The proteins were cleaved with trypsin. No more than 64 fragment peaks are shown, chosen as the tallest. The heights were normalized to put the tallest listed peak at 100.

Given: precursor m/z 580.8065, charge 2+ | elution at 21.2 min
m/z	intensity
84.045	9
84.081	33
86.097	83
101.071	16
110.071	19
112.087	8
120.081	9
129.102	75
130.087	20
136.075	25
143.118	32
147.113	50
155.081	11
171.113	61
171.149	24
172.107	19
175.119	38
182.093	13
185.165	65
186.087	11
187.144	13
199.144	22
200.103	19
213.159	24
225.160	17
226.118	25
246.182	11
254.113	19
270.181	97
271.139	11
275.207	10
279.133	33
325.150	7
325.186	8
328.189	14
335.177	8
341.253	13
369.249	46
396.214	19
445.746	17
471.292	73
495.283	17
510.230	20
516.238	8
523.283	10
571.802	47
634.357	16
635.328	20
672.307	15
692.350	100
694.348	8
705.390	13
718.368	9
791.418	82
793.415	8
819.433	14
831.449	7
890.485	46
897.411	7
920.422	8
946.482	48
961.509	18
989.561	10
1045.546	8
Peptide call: QAAANAYPQVK
P(correct): 99%
Runners-up: n/a
Calculated mass: 1159.5986 Da | Mass error: -0.1 ppm | Intensity explained: 37% | Neutral mass: 1159.598 Da | Order not fixed by the main ion series: Q1-A2, P8-Q9
Annotated peaks:
- y1-H2O, 129.102
- y4, 471.292
- y1, 147.113
- precursor-H2O^2+, 571.802
- y8, 890.485
- imm. K-NH3, 84.081
- imm. Y, 136.075
- b6-NH3, 510.230
- y1-NH3, 130.087
- a2, 172.107
- b2, 200.103
- b3-NH3, 254.113
- y9, 961.509
- y8^2+, 445.746
- a1, 101.071
- y5, 634.357
- b7-H2O, 672.307
- y7, 819.433
- y6, 705.390
- b2-H2O, 182.093
- y2, 246.182
- b3, 271.139
- imm. Q-NH3, 84.045
- internal PQV, 325.186
- b9-H2O, 897.411
- b4-NH3, 325.150